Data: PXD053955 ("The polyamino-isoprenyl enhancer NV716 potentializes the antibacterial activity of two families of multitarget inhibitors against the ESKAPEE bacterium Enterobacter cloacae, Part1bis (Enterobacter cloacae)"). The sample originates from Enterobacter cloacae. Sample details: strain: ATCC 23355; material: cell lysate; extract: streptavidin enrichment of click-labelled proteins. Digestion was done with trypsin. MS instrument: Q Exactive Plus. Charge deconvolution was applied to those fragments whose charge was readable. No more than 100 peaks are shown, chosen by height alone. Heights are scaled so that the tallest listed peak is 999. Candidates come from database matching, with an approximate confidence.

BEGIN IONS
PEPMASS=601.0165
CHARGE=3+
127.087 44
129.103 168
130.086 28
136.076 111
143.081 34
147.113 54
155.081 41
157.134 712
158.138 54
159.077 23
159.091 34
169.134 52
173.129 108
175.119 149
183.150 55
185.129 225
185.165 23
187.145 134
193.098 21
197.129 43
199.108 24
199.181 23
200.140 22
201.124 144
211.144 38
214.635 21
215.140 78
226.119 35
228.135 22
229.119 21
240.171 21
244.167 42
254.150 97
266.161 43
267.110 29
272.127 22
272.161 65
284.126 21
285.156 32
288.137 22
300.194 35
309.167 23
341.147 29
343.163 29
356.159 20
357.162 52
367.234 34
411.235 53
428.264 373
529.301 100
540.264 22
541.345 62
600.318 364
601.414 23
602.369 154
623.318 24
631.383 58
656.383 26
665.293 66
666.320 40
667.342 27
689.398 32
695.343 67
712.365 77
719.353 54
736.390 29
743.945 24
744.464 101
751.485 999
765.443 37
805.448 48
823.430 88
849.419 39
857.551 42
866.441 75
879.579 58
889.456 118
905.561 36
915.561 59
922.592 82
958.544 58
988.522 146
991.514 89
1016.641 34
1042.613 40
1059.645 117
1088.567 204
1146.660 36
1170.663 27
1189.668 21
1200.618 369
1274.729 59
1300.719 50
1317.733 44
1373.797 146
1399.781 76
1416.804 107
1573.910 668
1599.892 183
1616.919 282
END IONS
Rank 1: no reliable match